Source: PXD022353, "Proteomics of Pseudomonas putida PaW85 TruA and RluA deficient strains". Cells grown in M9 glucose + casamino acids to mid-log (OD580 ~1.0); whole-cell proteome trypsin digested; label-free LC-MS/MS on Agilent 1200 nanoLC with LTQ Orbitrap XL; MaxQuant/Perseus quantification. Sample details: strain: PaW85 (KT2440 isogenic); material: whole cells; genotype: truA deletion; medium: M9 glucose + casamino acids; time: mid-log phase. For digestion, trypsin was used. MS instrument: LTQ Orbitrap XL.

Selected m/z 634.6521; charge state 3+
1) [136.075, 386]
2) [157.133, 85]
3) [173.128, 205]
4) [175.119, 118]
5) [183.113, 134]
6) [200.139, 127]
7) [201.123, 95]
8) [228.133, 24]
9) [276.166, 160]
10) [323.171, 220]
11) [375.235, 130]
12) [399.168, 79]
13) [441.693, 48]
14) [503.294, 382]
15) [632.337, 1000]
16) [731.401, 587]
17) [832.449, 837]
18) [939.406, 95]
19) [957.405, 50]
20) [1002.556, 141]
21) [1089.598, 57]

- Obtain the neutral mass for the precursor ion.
  With 1.00728 as the proton mass, (m/z − 1.00728) × 3 = 1900.934 Da.

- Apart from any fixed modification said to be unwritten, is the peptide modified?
  No.

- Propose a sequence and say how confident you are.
  QVGMFSYSGLTVEQVTR
Chance of being right: 0.99
Alternative assignments: none in contention

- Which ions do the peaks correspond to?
  136.075 = Imm-Y, 173.128 = int. TV-CO, 175.119 = y1, 183.113 = int. TV-H2O, 200.139 = a2, 201.123 = int. TV, 228.133 = b2, 276.166 = y2, 375.235 = y3, 399.168 = b4-NH3, 503.294 = y4, 632.337 = y5, 731.401 = y6, 832.449 = y7, 939.406 = b9-H2O, 957.405 = b9, 1002.556 = y9, 1089.598 = y10

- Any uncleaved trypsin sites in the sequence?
  It has none.

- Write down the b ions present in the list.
  b2 and b9.